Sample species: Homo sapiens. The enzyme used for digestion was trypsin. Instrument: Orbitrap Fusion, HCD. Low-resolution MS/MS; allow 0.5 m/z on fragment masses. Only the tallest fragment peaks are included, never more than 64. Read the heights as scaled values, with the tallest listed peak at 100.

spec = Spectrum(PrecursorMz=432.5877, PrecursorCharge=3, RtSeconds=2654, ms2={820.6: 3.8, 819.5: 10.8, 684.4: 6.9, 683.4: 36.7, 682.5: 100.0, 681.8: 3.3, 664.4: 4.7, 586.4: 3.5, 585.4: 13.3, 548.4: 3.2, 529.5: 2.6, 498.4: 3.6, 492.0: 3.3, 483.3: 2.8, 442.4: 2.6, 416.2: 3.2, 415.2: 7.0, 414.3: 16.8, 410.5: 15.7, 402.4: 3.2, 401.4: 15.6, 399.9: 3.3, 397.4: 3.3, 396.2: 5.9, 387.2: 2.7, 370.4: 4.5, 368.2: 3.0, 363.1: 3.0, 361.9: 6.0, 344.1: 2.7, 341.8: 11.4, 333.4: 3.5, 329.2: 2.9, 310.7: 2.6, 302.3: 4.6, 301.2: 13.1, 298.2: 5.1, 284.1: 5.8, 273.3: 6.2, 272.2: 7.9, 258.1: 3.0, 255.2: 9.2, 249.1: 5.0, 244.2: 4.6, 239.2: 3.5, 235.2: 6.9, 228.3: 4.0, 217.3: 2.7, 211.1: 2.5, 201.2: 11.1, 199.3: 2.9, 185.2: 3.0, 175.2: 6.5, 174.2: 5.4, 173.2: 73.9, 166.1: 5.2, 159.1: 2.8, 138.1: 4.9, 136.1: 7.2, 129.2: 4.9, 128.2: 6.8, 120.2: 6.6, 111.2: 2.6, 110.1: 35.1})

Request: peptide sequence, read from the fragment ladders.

A neutral mass of 1294.741 Da follows from the precursor at m/z 432.5877 with charge 3+.

y series, C-terminal end first, starting from the mass of water plus a proton (19.018):
y1 175.2: +156.2 = R
y2 272.2: +97.0 = P
y4 498.4: +226.2 = a mass that would fit E + P, or L/I + L/I
y5 585.4: +87.0 = S
y6 682.5: +97.1 = P
y7 819.5: +137.0 = H
The last y ion falls 476.2 short of MH+, which corresponds to an unread stretch

Combined: {476.2}HPS{226.2}PR. These steps give only the mass of each gap.

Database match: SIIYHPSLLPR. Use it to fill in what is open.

476.2: SIIY, 476.263 by calculation
226.2: LL, 226.168 by calculation
Whole peptide: calculated 1294.740 Da, measured 1294.741.

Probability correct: 0.85
Lower-ranked matches: SIIYHPSILPR: 0.15
What each peak is, assuming the first: imm. H 110.1; imm. Y 136.1; a2 173.2; y1 175.2; b2 201.2; y2-NH3 255.2; y2 272.2; y6++ 341.8; y7-H2O++ 401.4; y7++ 410.5; y4 498.4; y9++ 548.4; y5 585.4; y5 iso1 586.4; y6 682.5; y6 iso1 683.4; y7 819.5; y7 iso1 820.6